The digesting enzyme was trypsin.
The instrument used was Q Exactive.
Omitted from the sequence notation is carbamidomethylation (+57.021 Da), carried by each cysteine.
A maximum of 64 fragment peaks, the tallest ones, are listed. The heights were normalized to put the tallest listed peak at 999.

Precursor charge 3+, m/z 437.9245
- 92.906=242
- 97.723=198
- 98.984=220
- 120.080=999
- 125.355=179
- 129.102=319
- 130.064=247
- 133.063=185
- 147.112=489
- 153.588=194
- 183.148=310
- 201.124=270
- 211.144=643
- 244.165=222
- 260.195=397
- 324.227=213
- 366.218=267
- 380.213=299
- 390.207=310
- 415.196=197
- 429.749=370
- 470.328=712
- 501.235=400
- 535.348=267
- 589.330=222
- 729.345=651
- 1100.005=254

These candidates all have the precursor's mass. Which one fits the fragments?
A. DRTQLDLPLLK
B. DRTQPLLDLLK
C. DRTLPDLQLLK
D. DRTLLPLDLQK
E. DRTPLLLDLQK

The answer is DRTQLDLPLLK, option A. Matched fragment ions of the b and y series: 5 for A, 3 for B, 2 for C, 1 for D and 1 for E.

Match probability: 99%
Annotated peaks:
ion	m/z
y(1)	147.11
y(2)	260.20
y(4)	470.33
b(4)	501.24
b(6)	729.35
y(1)-H2O	129.10
internal LPL	324.23